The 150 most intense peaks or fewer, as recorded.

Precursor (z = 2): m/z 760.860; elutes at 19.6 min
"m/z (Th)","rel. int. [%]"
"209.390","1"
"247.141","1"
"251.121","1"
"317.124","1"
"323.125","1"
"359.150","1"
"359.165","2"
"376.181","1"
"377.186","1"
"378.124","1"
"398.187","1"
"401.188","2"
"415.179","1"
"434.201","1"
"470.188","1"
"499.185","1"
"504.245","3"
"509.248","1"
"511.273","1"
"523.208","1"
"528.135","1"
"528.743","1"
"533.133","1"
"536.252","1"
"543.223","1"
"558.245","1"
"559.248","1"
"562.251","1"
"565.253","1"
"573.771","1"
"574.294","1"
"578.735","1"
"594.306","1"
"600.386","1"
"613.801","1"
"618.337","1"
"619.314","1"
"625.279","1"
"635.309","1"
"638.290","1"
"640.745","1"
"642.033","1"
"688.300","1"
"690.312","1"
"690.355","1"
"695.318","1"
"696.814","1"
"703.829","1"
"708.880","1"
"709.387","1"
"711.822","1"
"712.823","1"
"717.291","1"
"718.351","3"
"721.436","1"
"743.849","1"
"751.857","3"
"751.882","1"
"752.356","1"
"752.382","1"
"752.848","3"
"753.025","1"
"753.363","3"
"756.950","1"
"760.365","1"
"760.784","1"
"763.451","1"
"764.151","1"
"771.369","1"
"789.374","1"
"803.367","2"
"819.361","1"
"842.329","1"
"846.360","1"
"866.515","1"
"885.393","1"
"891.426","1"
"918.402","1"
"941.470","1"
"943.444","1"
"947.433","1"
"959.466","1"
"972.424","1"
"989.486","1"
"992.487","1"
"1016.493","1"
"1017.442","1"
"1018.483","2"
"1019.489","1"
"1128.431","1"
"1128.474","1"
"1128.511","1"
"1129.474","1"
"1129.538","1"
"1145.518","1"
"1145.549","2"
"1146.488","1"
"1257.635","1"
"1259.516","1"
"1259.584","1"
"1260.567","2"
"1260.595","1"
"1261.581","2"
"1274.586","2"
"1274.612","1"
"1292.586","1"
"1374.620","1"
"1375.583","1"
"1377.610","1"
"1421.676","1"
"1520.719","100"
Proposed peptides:
1. VFQ(+0.98)GERPMAQDNK	0.85
Chemical formula: C64H101N19O22S | Theoretical neutral mass: 1519.7089 Da | Explained intensity: 68% | Backbone bonds with an ion: 9 of 12 | Organism: Caulobacter vibrioides | Residues whose order the peaks leave open: G4-E5, P7-A9
Annotation: b2 = 247.141, y3-NH3 = 359.150, b3-NH3 = 359.165, b3 = 376.181, y4 = 504.245, b9^2 = 509.248, y9-NH3^2 = 536.252, y5-NH3 = 558.245, b5 = 562.251, y6-H2O = 688.300, a6 = 690.355, b6 = 718.351, prec-H2O^2 = 751.857, prec-H2O^2+i = 752.356, y7 = 803.367, y8-H2O = 941.470, y8 = 959.466, b10-NH3 = 1128.511, b10 = 1145.549, b11 = 1260.567, y11 = 1274.586, b12 = 1374.620, y12 = 1421.676, prec = 1520.719

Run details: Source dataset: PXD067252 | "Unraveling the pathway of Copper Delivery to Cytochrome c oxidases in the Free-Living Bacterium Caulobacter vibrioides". The sample was obtained from Caulobacter vibrioides NA1000. Enzymatic digestion was performed using trypsin. MS/MS acquired on timsTOF Pro.